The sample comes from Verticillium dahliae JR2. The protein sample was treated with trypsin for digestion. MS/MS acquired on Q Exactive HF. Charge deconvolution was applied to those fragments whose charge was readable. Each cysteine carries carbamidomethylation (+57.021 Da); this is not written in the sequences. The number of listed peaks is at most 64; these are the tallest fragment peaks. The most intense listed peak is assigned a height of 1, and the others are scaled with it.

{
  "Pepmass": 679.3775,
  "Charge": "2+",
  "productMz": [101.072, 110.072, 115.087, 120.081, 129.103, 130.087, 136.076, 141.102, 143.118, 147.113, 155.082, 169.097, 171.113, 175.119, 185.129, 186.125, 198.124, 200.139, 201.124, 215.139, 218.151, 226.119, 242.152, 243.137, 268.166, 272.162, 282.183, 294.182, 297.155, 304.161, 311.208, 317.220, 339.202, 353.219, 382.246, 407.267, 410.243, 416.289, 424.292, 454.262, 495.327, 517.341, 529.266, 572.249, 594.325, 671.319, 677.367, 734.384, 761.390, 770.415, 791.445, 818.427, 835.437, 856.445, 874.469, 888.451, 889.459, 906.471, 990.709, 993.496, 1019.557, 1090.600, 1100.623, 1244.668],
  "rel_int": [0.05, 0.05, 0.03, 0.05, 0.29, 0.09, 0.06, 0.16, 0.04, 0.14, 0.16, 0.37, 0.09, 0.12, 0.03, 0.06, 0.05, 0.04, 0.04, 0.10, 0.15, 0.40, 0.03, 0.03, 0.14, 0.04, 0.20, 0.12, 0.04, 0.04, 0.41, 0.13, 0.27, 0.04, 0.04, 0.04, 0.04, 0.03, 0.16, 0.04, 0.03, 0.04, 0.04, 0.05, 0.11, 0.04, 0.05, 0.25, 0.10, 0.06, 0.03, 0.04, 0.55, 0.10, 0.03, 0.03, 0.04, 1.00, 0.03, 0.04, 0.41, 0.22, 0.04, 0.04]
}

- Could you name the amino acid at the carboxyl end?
  That is lysine (K).

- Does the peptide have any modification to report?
  The answer is no.

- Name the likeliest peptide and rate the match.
  IGPALATGCTVVAK (confidence 99%)

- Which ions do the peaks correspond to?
  129.103 y1-H2O; 130.087 y1-NH3; 141.102 int PA-CO; 143.118 a2; 147.113 y1; 155.082 int GP; 169.097 int PA; 171.113 b2; 185.129 int AL; 200.139 y2-H2O; 201.124 y2-NH3; 218.151 y2; 226.119 int GPA; 268.166 b3; 282.183 int PAL; 311.208 a4; 317.220 y3; 339.202 b4; 353.219 int PALA; 416.289 y4; 517.341 y5; 594.325 y12²⁺; 677.367 y6; 734.384 y7; 835.437 y8; 906.471 y9; 1019.557 y10; 1090.600 y11; 1244.668 y13